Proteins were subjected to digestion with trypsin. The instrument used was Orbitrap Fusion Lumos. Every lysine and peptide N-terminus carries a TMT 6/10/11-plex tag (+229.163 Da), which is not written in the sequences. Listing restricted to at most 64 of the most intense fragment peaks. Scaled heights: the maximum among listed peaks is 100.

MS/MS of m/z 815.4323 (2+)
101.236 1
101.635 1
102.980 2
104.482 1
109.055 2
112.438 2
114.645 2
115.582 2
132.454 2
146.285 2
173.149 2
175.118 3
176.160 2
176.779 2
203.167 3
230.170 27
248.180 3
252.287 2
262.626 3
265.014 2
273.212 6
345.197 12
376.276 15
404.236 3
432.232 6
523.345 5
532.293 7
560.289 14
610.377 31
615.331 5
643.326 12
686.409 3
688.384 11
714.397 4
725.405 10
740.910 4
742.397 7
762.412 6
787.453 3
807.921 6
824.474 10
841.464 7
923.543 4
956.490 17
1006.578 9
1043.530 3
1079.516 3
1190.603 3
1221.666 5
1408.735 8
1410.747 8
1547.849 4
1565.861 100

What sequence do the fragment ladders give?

The 2+ precursor at m/z 815.4323 corresponds to a neutral mass of 1628.850 Da.

The y-ion series, read from the C-terminus, with a start of 19.018 (water plus a proton):
y1 376.276: +357.258 = K(+229.16)
y2 523.345: +147.069 = F
y3 610.377: +87.032 = S
y4 725.405: +115.028 = D
y5 824.474: +99.069 = V
y6 923.543: +99.069 = V
How far from the last y ion to MH+? 706.31 = an unresolved gap

b series | from N-terminus | start H+ (1.007):
b1 345.197: +344.190 = D with the terminal +229.16
b2 432.232: +87.035 = S
b3 560.289: +128.057 = Q

From b 560.289, y 923.543 and the neutral mass: 147.03 = M(+15.99)

The matching sequence is DSQM[Oxidation]VVDSFK, which has a calculated mass of 1628.849 Da.

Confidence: firm, 99%
Interpreted peaks: y1 at 376.28, y2 at 523.35, y3 at 610.38, y4 at 725.41, y5 at 824.47, y6 at 923.54, b1 at 345.20, b2 at 432.23, b3 at 560.29, y7-CH4SO at 1006.58, y9-CH4SO at 1221.67, b4-CH4SO at 643.33, b5-CH4SO at 742.40, b6-CH4SO at 841.46, b7-CH4SO at 956.49, b8-CH4SO at 1043.53, a2 at 404.24, a3 at 532.29, intact tag at 230.17